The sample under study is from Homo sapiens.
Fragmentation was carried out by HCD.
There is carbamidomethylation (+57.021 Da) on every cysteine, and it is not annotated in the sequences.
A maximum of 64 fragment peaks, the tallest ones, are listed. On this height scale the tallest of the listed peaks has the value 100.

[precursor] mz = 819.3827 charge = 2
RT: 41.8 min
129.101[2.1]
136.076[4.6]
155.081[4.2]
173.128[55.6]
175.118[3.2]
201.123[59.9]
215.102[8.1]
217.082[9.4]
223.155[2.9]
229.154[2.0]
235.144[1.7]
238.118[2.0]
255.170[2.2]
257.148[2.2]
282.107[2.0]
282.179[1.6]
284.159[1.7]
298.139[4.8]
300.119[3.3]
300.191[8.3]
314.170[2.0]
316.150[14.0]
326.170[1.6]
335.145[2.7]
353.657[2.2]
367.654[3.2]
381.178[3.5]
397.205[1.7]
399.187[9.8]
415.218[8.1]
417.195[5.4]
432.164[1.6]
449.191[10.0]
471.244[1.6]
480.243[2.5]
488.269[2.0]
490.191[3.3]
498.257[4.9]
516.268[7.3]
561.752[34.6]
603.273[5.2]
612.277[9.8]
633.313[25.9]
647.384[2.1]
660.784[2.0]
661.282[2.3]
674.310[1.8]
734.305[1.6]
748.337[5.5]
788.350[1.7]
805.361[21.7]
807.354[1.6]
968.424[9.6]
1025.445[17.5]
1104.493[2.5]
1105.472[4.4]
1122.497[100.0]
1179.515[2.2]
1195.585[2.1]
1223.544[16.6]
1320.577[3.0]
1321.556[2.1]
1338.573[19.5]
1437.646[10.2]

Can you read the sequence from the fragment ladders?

The precursor at m/z 819.3827, charge 2+, has a neutral mass of 1636.751 Da.

Starting from water plus a proton (19.018), the y series reads from the C-terminus:
y1 175.118: +156.100 = R
y3 449.191: +274.073 = a gap that may be C(+57.02) + N (this step gives no order)
y5 633.313: +184.122 = a gap that may be A + L/I (this step gives no order)
y6 748.337: +115.024 = D
y7 805.361: +57.024 = G
y8 968.424: +163.063 = Y
y9 1025.445: +57.021 = G
y10 1122.497: +97.052 = P
y11 1223.544: +101.047 = T
y12 1338.573: +115.029 = D
y13 1437.646: +99.073 = V
What is left from the last y ion to MH+: 200.11 = a gap that may be L/I + S, or T + V (this step gives no order)

Reading the b ions from the N-terminus, with a proton (1.007) as the start:
b2 201.123: +200.116 = a gap that may be L/I + S, or T + V (this step gives no order)
b3 300.191: +99.068 = V
b4 415.218: +115.027 = D
b5 516.268: +101.050 = T

These steps get as far as [200.116 Da]VDTPGYGD[184.122 Da][274.073 Da]R, leaving the gaps open.

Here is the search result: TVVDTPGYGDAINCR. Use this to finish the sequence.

200.116 = TV (calculated 200.116)
184.122 = AI (calculated 184.121)
274.073 = NC(cam) (calculated 274.074)
Whole peptide: calculated 1636.752 Da, measured 1636.751.

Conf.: 99%
Annotated peaks:
m/z 136.076: Imm-Y
m/z 155.081: internal-PG
m/z 173.128: a2
m/z 175.118: y1
m/z 201.123: b2
m/z 215.102: internal-VD
m/z 217.082: internal-DT
m/z 282.179: b3-18
m/z 298.139: internal-VDT-18
m/z 300.191: b3
m/z 314.170: internal-VVD
m/z 316.150: internal-VDT
m/z 397.205: b4-18
m/z 415.218: b4
m/z 432.164: y3-17
m/z 449.191: y3
m/z 488.269: a5
m/z 490.191: internal-PGYGD
m/z 498.257: b5-18
m/z 516.268: b5
m/z 561.752: y10(2+)
m/z 603.273: y11-18(2+)
m/z 612.277: y11(2+)
m/z 633.313: y5
m/z 660.784: y12-18(2+)
m/z 661.282: y12-17(2+)
m/z 748.337: y6
m/z 805.361: y7
m/z 968.424: y8
m/z 1025.445: y9
m/z 1104.493: y10-18
m/z 1105.472: y10-17
m/z 1122.497: y10
m/z 1223.544: y11
m/z 1321.556: y12-17
m/z 1338.573: y12
m/z 1437.646: y13